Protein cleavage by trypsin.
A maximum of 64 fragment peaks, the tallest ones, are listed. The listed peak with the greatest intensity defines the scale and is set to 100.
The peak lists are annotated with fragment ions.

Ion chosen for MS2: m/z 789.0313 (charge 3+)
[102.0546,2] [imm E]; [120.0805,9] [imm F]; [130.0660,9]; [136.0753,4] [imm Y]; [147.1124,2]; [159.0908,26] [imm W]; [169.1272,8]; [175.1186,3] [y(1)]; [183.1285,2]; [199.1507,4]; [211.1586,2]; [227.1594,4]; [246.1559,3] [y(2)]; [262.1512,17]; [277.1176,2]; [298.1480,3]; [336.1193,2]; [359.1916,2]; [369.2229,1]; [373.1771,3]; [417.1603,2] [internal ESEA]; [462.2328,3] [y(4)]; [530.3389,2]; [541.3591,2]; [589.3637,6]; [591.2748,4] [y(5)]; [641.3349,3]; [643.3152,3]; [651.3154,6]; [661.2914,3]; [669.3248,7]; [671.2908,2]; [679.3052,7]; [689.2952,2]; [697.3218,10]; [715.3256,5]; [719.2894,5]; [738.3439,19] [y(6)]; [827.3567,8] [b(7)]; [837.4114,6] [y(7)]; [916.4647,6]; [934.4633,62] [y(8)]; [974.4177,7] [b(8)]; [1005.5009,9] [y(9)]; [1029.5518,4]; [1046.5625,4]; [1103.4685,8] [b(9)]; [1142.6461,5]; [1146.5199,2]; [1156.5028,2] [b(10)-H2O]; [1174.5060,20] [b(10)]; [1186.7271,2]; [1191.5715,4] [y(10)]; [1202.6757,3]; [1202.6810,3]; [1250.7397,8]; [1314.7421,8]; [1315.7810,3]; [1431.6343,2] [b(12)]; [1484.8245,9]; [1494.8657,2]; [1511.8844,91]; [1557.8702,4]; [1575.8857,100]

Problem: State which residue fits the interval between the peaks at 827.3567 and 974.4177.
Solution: For a gap of 147.0610, the match is phenylalanine (F), with residue mass 147.0684.

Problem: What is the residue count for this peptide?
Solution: A total of 20 residues.

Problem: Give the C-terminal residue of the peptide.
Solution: R = arginine.

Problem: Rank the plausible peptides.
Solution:
- KGTDYDFFEAWAPVFESEAR, 0.99

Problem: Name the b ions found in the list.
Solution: b7, b8, b9, b10 and b12.

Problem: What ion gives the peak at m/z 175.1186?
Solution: At m/z 175.1186: y(1), corresponding to the last residue (R), charge 1+.